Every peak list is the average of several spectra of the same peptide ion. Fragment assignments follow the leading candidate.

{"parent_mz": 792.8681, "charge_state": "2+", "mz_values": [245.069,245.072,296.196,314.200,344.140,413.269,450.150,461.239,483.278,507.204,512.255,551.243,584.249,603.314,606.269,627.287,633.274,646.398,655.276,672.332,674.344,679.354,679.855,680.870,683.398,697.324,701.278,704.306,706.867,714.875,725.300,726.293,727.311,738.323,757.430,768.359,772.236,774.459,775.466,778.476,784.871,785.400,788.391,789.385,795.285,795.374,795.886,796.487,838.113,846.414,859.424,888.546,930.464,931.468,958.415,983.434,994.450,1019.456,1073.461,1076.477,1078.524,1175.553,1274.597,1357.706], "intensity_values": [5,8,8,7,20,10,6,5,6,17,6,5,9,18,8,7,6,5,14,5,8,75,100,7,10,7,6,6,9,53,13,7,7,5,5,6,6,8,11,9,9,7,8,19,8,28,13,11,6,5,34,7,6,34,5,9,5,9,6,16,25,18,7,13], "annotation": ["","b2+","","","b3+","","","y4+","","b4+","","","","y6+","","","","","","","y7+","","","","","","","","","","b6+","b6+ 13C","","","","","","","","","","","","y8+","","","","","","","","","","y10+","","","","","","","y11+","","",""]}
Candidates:
1) DEVYFAAN(+0.98)AAAQASR (0.99)
Mods: deamidation on N8 | Formula: C68H101N19O25 | Matched intensity: 21%

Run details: Sample organism: Zea mays. The fragmentation method was CID.